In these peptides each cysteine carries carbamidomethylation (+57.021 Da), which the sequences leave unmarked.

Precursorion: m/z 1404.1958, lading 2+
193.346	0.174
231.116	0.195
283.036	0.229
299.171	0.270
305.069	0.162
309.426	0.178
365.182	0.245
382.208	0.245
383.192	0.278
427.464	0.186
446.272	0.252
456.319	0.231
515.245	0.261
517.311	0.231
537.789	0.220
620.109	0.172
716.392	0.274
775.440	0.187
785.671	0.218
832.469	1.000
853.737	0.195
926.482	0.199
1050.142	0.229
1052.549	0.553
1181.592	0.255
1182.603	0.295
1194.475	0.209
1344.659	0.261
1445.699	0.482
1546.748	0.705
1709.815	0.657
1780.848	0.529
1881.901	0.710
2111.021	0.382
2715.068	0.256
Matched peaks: 446.272 [y4], 517.311 [y5], 832.469 [y8], 1052.549 [y10], 1181.592 [y11], 1344.659 [y12], 1445.699 [y13], 1546.748 [y14], 1709.815 [y15], 1780.848 [y16], 1881.901 [y17], 299.171 [b3], 926.482 [b9], 382.208 [b4-H2O], 383.192 [b4-NH3], 1182.603 [y11 M+1]
Plausible peptides:
- QAVTLGQDLTAYTTYEGYPAFAVATR (confidence 0.90)
Modifications: none | Theoretical neutral mass: 2806.3814 Da | Bond coverage: 12 of 25 | Protein: APOBEC1 complementation factor (A1CF, A0A671WUU6)

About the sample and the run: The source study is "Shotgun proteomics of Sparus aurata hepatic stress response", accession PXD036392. Species: Sparus aurata. For digestion, trypsin was used. Data were collected on Q Exactive.